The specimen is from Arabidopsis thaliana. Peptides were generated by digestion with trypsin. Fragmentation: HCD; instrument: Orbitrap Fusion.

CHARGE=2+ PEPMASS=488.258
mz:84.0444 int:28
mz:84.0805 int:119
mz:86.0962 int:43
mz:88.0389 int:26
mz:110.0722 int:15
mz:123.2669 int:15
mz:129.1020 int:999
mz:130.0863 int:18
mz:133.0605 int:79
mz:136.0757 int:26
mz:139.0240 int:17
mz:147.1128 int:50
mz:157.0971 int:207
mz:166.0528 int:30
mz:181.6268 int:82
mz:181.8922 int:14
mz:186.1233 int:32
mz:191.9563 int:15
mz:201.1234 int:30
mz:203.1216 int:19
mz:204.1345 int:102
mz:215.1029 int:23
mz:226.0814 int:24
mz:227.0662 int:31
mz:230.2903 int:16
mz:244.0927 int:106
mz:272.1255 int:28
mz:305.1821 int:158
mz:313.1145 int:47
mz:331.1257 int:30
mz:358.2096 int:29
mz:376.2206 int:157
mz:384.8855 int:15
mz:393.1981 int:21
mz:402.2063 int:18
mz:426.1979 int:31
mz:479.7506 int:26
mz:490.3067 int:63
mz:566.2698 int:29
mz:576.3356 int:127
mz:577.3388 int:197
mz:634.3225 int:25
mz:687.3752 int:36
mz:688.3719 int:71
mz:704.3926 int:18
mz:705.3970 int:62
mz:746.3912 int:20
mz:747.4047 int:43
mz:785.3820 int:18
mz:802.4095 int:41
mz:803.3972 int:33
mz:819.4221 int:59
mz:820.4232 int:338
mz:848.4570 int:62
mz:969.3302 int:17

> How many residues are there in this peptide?
The peptide has 10 residues.

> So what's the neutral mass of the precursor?
974.501 Da, where the mass equals 2 times (m/z − 1.00728).

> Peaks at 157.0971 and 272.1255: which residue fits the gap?
The spacing of 115.0284 matches aspartate (D), whose residue mass is 115.0269.

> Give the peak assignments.
  84.0444 Imm-Q-NH3
  84.0805 Imm-K-NH3
  86.0962 Imm-L/I
  88.0389 Imm-D
  129.1020 a_2
  130.0863 y_1-NH3
  147.1128 y_1
  157.0971 b_2
  186.1233 y_2-H2O
  201.1234 int SI
  204.1345 y_2
  215.1029 int VD
  244.0927 int DQ
  272.1255 b_3
  305.1821 y_3
  313.1145 int DQS-H2O
  331.1257 int DQS
  358.2096 y_4-H2O
  376.2206 y_4
  479.7506 prec-NH3++
  576.3356 y_6
  704.3926 y_7
  819.4221 y_8

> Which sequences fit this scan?
#1 GVDQSIATGK, high, 99%

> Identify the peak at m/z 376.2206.
The peak at m/z 376.2206 belongs to y_4, i.e. the last 4 residues (ATGK), charge 1+.

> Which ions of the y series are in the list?
y1, y2, y3, y4, y6, y7 and y8.

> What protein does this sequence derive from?
Putative ion channel POLLUX-like 1 (At5g02940, Q8VZM7), residues 592 to 601 (shared; other genes: 3).